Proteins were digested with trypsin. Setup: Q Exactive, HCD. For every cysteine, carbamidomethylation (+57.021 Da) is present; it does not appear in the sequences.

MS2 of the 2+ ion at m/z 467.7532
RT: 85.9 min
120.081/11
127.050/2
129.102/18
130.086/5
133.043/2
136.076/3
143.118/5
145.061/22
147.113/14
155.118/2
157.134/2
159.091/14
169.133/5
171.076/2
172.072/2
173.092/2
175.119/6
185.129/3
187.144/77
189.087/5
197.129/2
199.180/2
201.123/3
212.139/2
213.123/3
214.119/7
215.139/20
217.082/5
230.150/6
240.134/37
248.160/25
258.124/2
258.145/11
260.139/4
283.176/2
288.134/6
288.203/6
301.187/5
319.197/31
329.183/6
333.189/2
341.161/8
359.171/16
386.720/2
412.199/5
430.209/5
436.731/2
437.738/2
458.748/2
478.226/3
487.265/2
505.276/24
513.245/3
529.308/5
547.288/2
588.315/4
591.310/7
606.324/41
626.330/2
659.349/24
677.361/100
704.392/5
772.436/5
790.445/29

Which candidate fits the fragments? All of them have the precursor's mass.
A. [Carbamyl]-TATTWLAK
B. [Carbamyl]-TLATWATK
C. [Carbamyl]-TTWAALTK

Best fit: B
Matches (b and y ions) = 3 for A, 10 for B and 4 for C.

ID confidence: 90%
What each peak is:
- y1-H2O, 129.102
- y1-NH3, 130.086
- b1, 145.061
- y1, 147.113
- internal LA-CO, 157.134
- imm(W), 159.091
- internal AT, 173.092
- internal LA, 185.129
- a2, 230.150
- b2-H2O, 240.134
- y2, 248.160
- internal WA, 258.124
- b2, 258.145
- internal TW-CO, 260.139
- internal TW, 288.134
- a3, 301.187
- y3, 319.197
- b3, 329.183
- internal ATW-H2O, 341.161
- internal ATW, 359.171
- y7-H2O++, 386.720
- internal ATWA, 430.209
- precursor-H2O++, 458.748
- y4-H2O, 487.265
- y4, 505.276
- y5-H2O, 588.315
- y5, 606.324
- y6-H2O, 659.349
- y6, 677.361
- y7-H2O, 772.436
- y7, 790.445